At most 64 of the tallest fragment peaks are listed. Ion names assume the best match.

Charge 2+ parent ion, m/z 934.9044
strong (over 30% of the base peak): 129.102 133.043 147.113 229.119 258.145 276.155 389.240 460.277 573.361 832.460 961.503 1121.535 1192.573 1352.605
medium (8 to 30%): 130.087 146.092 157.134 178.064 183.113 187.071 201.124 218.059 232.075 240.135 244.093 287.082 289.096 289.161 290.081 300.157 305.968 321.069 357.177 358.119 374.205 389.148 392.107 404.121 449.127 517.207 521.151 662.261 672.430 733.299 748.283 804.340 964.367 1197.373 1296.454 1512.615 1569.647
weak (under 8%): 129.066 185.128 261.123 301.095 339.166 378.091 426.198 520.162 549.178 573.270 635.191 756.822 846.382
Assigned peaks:
m/z 147.113: y(1)
m/z 276.155: y(2)
m/z 389.240: y(3)
m/z 460.277: y(4)
m/z 573.361: y(5)
m/z 672.430: y(6)
m/z 832.460: y(7)
m/z 961.503: y(8)
m/z 1121.535: y(9)
m/z 1192.573: y(10)
m/z 1352.605: y(11)
m/z 756.822: y(12) 2+
m/z 1569.647: y(13)
m/z 229.119: b(2)
m/z 300.157: b(3)
m/z 357.177: b(4)
m/z 517.207: b(5)
m/z 748.283: b(7)
m/z 1197.373: b(10)
m/z 1296.454: b(11)
m/z 129.102: y(1)-H2O
m/z 130.087: y(1)-NH3
m/z 258.145: y(2)-H2O
m/z 339.166: b(4)-H2O
m/z 201.124: a(2)
m/z 129.066: int(AG)
m/z 157.134: int(LA-CO)
m/z 185.128: int(LA)
m/z 187.071: int(DA)
m/z 218.059: int(GC[Carbamidomethyl])
m/z 232.075: int(C[Carbamidomethyl]A)
m/z 244.093: int(DAG)
m/z 289.096: int(AGC[Carbamidomethyl])
m/z 290.081: int(C[Carbamidomethyl]E)
m/z 321.069: int(C[Carbamidomethyl]C[Carbamidomethyl])
m/z 378.091: int(GC[Carbamidomethyl]C[Carbamidomethyl])
m/z 389.148: int(EC[Carbamidomethyl]V)
m/z 392.107: int(C[Carbamidomethyl]C[Carbamidomethyl]A)
m/z 404.121: int(DAGC[Carbamidomethyl])
m/z 449.127: int(AGC[Carbamidomethyl]C[Carbamidomethyl])
m/z 521.151: int(C[Carbamidomethyl]AC[Carbamidomethyl]E)
m/z 549.178: int(C[Carbamidomethyl]EC[Carbamidomethyl]V)
m/z 133.043: imm C(cam)
Best hit: LDAGC[Carbamidomethyl]C[Carbamidomethyl]AC[Carbamidomethyl]EC[Carbamidomethyl]VLAIEK [0.99]
Matched intensity: 85%; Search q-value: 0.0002; Residues whose order the peaks leave open: L1-D2

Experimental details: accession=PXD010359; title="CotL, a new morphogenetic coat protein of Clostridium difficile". The sample analysed here came from Clostridioides difficile 630. Experimental condition: strain: 630; material: spores; extract: total spore proteins, urea 8 M. Peptides were produced with trypsin as the protease. The peptide ions were fragmented by HCD; the mass spectrometer was Q Exactive HF.